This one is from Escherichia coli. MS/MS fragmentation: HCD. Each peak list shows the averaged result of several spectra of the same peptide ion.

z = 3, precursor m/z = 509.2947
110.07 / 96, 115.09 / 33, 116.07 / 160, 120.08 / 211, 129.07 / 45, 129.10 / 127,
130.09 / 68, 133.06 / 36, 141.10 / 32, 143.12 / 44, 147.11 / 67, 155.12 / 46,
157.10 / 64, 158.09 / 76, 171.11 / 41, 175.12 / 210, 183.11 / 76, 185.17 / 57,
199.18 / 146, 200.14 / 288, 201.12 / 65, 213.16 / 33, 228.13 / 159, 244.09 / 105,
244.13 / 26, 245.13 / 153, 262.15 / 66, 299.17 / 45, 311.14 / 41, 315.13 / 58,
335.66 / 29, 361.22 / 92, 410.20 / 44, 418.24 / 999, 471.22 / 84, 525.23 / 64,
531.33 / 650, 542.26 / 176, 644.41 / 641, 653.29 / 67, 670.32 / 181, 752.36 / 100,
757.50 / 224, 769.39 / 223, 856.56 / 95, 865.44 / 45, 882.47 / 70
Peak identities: 175.12 y1, 262.15 y2, 361.22 y3, 418.24 y4, 531.33 y5, 644.41 y6, 757.50 y7, 856.56 y8, 228.13 b2, 471.22 b4, 542.26 b5, 670.32 b6, 769.39 b7, 882.47 b8, 158.09 y1-NH3, 245.13 y2-NH3, 525.23 b5-NH3, 653.29 b6-NH3, 752.36 b7-NH3, 865.44 b8-NH3, 200.14 a2, 129.10 GV-CO internal, 143.12 LG-CO internal, 157.10 GV internal, 171.11 LG internal, 185.17 VI-CO internal, 213.16 VI internal, 244.09 DQ internal, 244.13 GVS internal, 299.17 AQV internal, 315.13 DQA internal
Leading candidate: NLDQAQVILLGVSR
Probability: 99%
Chemical formula: C66H116N20O21
Source protein: Phosphoenolpyruvate synthase regulatory protein (ppsR, P0A8A4)
Order not shown by the fragments: N1-L2, D3-Q4